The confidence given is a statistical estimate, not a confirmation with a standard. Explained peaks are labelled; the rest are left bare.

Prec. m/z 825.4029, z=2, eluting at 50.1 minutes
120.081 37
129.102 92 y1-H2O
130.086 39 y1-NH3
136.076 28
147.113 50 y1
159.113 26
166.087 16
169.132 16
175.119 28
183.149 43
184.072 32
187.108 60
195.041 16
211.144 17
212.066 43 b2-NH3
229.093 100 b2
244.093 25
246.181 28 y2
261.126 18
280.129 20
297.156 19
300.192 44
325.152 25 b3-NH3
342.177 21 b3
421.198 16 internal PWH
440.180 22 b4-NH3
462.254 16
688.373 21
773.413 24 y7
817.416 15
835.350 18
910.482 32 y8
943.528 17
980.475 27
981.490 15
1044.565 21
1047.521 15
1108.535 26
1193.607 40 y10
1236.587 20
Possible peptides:
#1 NNLDPWHNGNELVK (99%)
Modifications: none
Precursor error: -2.7 ppm
Bonds covered: 7 of 13
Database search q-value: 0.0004
Neutral mass: 1648.791 Da
Order taken from the database: P5-W6, N8-L12

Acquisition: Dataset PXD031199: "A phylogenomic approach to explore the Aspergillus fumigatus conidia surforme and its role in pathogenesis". Sample details: material: conidial surface peptides (trypsin shaving); medium: potato dextrose agar. Proteins were cut into peptides with trypsin. The mass spectrometer was Q Exactive HF.